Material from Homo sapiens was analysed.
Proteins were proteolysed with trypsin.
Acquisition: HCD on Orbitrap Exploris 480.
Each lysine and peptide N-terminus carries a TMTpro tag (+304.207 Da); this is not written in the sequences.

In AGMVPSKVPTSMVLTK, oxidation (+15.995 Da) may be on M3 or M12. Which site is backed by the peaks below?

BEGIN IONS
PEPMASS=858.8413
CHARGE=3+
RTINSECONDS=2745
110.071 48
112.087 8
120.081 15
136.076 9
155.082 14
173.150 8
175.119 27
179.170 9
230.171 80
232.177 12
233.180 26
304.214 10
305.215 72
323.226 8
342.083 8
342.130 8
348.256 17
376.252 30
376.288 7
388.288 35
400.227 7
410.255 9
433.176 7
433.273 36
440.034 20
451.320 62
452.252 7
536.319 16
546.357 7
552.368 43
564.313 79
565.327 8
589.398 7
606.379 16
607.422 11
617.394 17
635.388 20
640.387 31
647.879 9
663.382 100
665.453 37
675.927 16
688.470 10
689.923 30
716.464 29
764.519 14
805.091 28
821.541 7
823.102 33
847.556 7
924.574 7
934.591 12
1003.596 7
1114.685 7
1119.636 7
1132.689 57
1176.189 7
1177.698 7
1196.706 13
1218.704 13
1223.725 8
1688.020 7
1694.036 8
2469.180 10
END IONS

The site is M12, and the peptide is written AGMVPSKVPTSM[Oxidation]VLTK. What is seen for b3 at 564.313, b4 at 663.382 and b8^2 at 689.923 fits M12 and does not fit M3.

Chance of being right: 99%
Assignments:
451.320  y1
552.368  y2
665.453  y3
764.519  y4
376.252  b1
433.273  b2
564.313  b3
663.382  b4
640.387  b7^2
689.923  b8^2
847.556  y5-CH4SO
934.591  y6-CH4SO
1132.689  y8-CH4SO
348.256  a1
536.319  a3
635.388  a4
433.176  internal-PTSM[Oxidation]
617.394  internal-PSK
716.464  internal-VPSK
305.215  intact tag